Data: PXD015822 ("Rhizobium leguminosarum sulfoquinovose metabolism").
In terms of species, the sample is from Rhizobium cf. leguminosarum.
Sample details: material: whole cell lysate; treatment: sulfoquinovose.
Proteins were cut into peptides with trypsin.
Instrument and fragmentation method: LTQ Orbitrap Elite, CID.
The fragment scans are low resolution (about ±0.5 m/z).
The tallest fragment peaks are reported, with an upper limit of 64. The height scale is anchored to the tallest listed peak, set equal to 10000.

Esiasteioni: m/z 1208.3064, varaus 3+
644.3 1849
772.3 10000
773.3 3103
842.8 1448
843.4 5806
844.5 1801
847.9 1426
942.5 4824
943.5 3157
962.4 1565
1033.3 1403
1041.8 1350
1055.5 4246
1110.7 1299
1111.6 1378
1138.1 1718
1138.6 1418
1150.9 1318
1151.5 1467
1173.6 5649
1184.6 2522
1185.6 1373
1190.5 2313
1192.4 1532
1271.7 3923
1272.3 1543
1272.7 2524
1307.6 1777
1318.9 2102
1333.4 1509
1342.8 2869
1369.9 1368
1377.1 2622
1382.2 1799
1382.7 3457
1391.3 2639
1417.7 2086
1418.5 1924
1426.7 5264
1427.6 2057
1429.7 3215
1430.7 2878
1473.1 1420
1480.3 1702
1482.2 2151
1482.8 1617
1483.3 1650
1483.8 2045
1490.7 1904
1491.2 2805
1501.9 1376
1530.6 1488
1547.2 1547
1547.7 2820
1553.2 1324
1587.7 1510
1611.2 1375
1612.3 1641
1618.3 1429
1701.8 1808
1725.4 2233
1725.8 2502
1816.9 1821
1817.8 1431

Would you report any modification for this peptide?
No.

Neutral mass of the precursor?
Neutral mass: 3621.897 Da; formula: (m/z − 1.00728) × 3.

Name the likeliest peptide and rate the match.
{"FNAGPGDLTDGKPVIVLINGGSASASEIVAGALQDLR": 0.99}

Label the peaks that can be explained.
m/z 644.3: y5
m/z 772.3: b8 or y7
m/z 843.4: y8
m/z 844.5: y8 iso1
m/z 847.9: b17++
m/z 942.5: y9
m/z 943.5: y9 iso1
m/z 1055.5: y10
m/z 1173.6: b12
m/z 1184.6: y11
m/z 1185.6: y11 iso1
m/z 1271.7: y12
m/z 1342.8: y13
m/z 1426.7: b30++ or y29++
m/z 1429.7: y14
m/z 1430.7: y14 iso1
m/z 1490.7: b32++
m/z 1587.7: y16
m/z 1701.8: y18
m/z 1725.4: b36++

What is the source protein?
C-terminal processing peptidase family protein (ctpA, A0A2K9Z9R8, Rhizobium leguminosarum), residues 274 to 310; the same sequence is also encoded elsewhere (other genes: 8).

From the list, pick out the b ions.
b12, b17, b32 and b36.